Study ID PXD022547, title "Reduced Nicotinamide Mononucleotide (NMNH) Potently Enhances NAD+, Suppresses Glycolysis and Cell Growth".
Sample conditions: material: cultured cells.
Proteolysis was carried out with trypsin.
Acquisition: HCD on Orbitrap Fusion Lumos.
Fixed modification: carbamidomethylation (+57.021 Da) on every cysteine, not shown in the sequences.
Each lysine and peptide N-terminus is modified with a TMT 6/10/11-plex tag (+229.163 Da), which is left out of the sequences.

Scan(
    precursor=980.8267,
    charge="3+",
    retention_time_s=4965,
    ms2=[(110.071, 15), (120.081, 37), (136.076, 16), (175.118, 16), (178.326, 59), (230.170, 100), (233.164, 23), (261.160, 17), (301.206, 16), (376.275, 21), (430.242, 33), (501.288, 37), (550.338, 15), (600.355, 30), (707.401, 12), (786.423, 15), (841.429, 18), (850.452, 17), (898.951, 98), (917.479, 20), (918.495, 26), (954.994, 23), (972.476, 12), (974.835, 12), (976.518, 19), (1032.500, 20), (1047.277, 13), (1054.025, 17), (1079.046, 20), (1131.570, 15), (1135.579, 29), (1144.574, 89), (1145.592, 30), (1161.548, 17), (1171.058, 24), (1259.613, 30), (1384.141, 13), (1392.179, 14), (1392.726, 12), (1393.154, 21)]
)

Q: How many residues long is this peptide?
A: 21 residues in total.

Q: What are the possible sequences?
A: AAEVWMDEYKN[+0.9840]FYYAAVPSAR
P(correct): 99%

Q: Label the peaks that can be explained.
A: 230.170 = cleaved tag; 898.951 = b11 2+; 1144.574 = y10; 501.288 = b3; 120.081 = immonium F; 430.242 = y4; 1259.613 = y11; 600.355 = b4; 1171.058 = b15 2+; 954.994 = y14 2+; 1032.500 = b7; 917.479 = b6; 841.429 = b10 2+; 1161.548 = b8; 1054.025 = b13 2+; 136.076 = immonium Y; 175.118 = y1; 301.206 = b1; 786.423 = b5; 972.476 = b12 2+; 974.835 = precursor-H2O 3+